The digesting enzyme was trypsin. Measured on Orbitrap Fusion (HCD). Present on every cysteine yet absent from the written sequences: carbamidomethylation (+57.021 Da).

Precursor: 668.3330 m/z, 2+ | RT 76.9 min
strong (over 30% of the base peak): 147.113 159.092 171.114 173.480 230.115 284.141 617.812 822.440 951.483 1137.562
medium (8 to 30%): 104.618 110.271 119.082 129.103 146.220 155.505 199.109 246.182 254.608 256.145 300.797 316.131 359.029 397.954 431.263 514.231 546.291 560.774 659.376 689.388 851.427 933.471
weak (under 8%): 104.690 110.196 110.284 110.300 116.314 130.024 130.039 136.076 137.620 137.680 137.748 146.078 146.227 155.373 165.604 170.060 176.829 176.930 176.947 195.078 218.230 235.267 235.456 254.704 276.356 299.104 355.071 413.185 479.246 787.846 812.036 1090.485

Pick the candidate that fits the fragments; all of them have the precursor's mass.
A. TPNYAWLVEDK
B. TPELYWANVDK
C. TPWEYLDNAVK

C, i.e. TPWEYLDNAVK. The matched b and y ions number 4 for A, 5 for B and 12 for C.

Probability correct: 0.99
Fragment assignments: 147.113 y1 +K, 246.182 y2 +V, 431.263 y4 +NA, 546.291 y5 +D, 659.376 y6 +L, 822.440 y7 +Y, 951.483 y8 +E, 1137.562 y9 +W, 617.812 y10++ +P, 199.109 b2 +TP, 514.231 b4 +WE, 1090.485 b9, 129.103 y1-H2O, 933.471 y8-H2O, 560.774 y9-NH3++, 171.114 a2, 256.145 int. PW-CO, 284.141 int. PW, 316.131 int. WE, 413.185 int. PWE, 136.076 immonium Y, 159.092 immonium W